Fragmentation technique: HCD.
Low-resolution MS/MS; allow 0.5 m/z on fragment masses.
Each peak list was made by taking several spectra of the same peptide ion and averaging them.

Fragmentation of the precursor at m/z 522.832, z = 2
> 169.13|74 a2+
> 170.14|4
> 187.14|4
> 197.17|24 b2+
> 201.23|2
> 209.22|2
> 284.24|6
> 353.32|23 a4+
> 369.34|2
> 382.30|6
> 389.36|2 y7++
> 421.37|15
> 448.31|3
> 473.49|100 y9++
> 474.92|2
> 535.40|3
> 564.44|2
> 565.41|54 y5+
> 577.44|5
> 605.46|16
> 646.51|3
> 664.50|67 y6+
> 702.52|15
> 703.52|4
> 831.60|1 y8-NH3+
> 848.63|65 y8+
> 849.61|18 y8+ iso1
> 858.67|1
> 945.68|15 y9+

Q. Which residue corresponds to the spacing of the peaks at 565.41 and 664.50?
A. The observed gap, 99.09, agrees with the residue mass of valine (V), 99.07.

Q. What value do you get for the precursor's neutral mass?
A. Subtract 1.00728 from the m/z and multiply the result by 2: 1043.649 Da.

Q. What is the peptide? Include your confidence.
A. VPALVAIHPK (99%)

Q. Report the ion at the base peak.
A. m/z 473.49 corresponds to y9++, i.e. the last 9 residues (PALVAIHPK), charge 2+.

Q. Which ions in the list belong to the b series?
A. b2.

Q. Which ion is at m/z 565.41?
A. The ion y5+ accounts for m/z 565.41: the last 5 residues (AIHPK), charge 1+.